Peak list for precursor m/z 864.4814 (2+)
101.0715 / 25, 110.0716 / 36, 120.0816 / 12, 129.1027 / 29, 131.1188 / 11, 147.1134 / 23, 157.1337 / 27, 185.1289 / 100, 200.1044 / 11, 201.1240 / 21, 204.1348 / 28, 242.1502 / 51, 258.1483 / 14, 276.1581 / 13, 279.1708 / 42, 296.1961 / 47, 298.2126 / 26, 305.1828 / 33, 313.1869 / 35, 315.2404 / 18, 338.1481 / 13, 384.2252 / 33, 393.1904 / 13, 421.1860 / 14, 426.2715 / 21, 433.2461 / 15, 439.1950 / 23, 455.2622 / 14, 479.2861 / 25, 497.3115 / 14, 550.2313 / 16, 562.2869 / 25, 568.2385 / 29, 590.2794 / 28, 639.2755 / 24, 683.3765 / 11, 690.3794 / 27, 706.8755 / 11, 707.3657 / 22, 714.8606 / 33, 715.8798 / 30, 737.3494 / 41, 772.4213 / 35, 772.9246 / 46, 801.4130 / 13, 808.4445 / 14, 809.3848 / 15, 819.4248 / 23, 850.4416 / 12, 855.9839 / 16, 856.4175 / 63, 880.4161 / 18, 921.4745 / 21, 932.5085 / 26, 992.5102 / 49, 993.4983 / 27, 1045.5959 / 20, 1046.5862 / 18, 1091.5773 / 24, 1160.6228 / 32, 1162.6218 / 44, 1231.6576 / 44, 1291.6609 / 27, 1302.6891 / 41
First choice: IALQAADLLEKEQTGK - almost certain, 99%
Chemical formula: C75H130N20O26; Share of listed intensity explained: 48%; Backbone bonds with an ion: 14 of 15; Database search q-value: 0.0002; Source protein: Lunapark zinc ribbon domain-containing protein (AXG93_3217s1540, A0A176VWK3); Residues whose order the peaks leave open: I1-A2
Annotation: 101.0715 is immonium Q, 129.1027 is y1-H2O, 147.1134 is y1, 157.1337 is a2, 185.1289 is b2, 204.1348 is y2, 298.2126 is b3, 305.1828 is y3, 313.1869 is internal-ALQ, 384.2252 is internal-ALQA, 426.2715 is b4, 433.2461 is y4, 497.3115 is b5, 562.2869 is y5, 683.3765 is b7, 690.3794 is y6, 706.8755 is y13-H2O++, 707.3657 is y13-NH3++, 715.8798 is y13++, 772.4213 is y14++, 772.9246 is y14++ 13C, 801.4130 is y7-H2O, 819.4248 is y7, 932.5085 is y8, 1045.5959 is y9, 1160.6228 is y10, 1231.6576 is y11, 1302.6891 is y12
Probably co-isolated: ETAHEAVAAIFGQEEK (2+, m/z 865.42): 276.1581 is y2, 439.1950 is b4, 568.2385 is b5, 590.2794 is y5, 639.2755 is b6, 737.3494 is y6, 809.3848 is b8, 880.4161 is b9, 921.4745 is y8, 992.5102 is y9, 993.4983 is b10, 1091.5773 is y10, 1162.6218 is y11, 1291.6609 is y12

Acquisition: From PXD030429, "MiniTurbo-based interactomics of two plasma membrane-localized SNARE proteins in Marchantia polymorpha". Sample origin: Marchantia polymorpha. Streptavidin or Myc-Trap pulldown, on-bead trypsin digestion, stage-tip desalting; nanoLC C18 (EASY-nLC) coupled to Q Exactive (Plus), DDA Top10/Top15 HCD. Protein digestion was performed with trypsin. Mass spectrometer: Q Exactive. Fragmentation method: HCD.